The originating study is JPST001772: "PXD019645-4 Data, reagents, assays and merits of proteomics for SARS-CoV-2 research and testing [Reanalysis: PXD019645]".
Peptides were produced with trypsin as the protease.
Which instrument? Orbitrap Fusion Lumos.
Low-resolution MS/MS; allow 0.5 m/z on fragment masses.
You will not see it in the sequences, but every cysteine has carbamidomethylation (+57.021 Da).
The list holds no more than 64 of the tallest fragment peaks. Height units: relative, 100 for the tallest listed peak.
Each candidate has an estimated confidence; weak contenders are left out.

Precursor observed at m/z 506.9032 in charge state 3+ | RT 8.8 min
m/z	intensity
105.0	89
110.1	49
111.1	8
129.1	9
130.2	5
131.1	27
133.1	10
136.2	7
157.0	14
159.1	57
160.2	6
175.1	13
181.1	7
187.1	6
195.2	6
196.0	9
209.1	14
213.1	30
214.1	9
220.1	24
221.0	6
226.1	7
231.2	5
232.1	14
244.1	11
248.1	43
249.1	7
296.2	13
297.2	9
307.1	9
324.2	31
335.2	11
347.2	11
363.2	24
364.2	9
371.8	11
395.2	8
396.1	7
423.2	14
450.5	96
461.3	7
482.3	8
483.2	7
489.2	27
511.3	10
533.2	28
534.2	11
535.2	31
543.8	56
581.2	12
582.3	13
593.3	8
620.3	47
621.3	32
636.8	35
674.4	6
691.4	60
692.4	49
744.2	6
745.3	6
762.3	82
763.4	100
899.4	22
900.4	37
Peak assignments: 175.1 = y1 +R, 232.1 = y2 +G, 363.2 = y3 +M, 533.2 = y5 +GL, 620.3 = y6 +S, 691.4 = y7 +A, 762.3 = y8 +A, 636.8 = y12(2+), 248.1 = b2 +SC, 335.2 = b3 +S, 157.0 = y1-18, 674.4 = y7-17, 220.1 = a2, 307.1 = a3, 450.5 = y9(2+) or b8(2+), 899.4 = y9 or b8, 110.1 = imm(H), 159.1 = imm(W), 534.2 = y5 iso1
Matches:
1. SCSVWHAASGLMGR (99%)
Error: +0.7 ppm
Explained intensity: 45%
Precursor neutral mass: 1517.688 Da
Residues whose order the peaks leave open: S1-C2, V4-H6, G10-L11